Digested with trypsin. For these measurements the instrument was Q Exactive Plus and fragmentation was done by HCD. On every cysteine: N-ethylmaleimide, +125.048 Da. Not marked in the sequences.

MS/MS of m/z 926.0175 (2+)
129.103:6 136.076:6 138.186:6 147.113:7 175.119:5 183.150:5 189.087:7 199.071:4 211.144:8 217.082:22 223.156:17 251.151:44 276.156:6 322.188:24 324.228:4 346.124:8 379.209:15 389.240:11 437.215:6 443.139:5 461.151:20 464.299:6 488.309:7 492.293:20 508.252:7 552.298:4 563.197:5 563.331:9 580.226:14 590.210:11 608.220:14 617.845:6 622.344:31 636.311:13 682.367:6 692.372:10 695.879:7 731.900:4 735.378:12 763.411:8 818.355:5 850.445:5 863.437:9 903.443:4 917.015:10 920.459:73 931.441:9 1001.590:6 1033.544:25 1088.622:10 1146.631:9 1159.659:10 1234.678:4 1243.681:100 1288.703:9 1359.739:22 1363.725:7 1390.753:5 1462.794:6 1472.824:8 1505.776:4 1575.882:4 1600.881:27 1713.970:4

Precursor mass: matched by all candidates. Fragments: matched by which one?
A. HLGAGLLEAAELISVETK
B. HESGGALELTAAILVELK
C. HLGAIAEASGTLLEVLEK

C.

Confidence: 99%
Explained peaks: y1 = 147.113, y2 = 276.156, y3 = 389.240, y4 = 488.309, y9 = 1001.590, y10 = 1088.622, y11 = 1159.659, y12 = 1288.703, y13 = 1359.739, y14 = 1472.824, y16 = 1600.881, y17 = 1713.970, b2 = 251.151, b4 = 379.209, b5 = 492.293, b6 = 563.331, b7 = 692.372, b8 = 763.411, b9 = 850.445, b13 = 1234.678, b13^2 = 617.845, b14 = 1363.725, b14^2 = 682.367, b15 = 1462.794, b15^2 = 731.900, b16 = 1575.882, y1-H2O = 129.103, b12-H2O^2 = 552.298, a2 = 223.156, a5 = 464.299, precursor-H2O^2 = 917.015